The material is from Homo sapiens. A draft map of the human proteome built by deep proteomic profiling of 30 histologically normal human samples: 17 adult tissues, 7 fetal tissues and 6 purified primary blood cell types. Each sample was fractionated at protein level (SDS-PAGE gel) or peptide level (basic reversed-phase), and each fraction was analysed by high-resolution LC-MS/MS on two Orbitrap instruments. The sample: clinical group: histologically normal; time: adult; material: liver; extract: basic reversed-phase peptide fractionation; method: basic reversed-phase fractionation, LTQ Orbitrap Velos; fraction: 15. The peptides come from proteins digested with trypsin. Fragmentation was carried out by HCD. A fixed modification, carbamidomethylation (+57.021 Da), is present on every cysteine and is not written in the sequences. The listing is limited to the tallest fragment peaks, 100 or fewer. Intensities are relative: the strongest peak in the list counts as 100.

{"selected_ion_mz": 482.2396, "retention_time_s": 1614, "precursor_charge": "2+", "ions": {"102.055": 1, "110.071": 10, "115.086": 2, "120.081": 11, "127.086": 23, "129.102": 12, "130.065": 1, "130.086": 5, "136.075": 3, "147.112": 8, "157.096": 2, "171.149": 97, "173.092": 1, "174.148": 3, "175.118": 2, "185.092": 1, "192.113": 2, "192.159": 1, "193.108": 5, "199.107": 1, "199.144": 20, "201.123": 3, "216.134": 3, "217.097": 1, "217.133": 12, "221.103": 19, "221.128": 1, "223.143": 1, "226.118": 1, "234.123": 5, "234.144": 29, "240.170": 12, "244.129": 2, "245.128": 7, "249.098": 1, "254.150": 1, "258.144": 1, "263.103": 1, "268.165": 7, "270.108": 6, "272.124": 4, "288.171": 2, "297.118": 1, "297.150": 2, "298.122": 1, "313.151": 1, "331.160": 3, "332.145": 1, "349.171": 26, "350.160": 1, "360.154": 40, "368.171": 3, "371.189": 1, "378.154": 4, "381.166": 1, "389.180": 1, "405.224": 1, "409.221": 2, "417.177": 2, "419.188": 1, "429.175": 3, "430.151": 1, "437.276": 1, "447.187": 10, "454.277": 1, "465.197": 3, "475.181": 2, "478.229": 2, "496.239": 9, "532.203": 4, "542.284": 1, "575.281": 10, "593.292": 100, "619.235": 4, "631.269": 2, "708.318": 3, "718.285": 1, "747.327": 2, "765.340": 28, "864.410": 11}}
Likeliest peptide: VVGN[+0.9840]PFDSK
Reliability: 99%
Mods: deamidation on N4 | Molecular formula: C43H66N10O15 | Calculated mass: 962.4709 Da | Error: -6.5 ppm | Explained intensity: 75% | Protein: Aldehyde dehydrogenase, mitochondrial (ALDH2, P05091) | Position in protein: 347-355 | Organism: Homo sapiens | Precursor neutral mass: 962.465 Da | Residues the ladder does not order: none
Annotated peaks: immonium F at 120.081 | y1-H2O+ at 129.102 | y1-NH3+ at 130.086 | y1+ at 147.112 | int(VG) at 157.096 | a2+ at 171.149 | b2+ at 199.144 | y2-H2O+ at 216.134 | int(PF-CO) at 217.133 | y2+ at 234.144 | int(PF) at 245.128 | int(FD) at 263.103 | int(GN[+0.9840]P) at 270.108 | int(VGN[+0.9840]) at 272.124 | y5++ at 297.150 | y3-H2O+ at 331.160 | y3-NH3+ at 332.145 | y3+ at 349.171 | int(N[+0.9840]PF) at 360.154 | b4+ at 371.189 | int(GN[+0.9840]PF) at 417.177 | int(PFDS) at 447.187 | int(N[+0.9840]PFD) at 475.181 | y4-H2O+ at 478.229 | y4+ at 496.239 | y5-H2O+ at 575.281 | y5+ at 593.292 | y6+ at 708.318 | y7-H2O+ at 747.327 | y7+ at 765.340 | y8+ at 864.410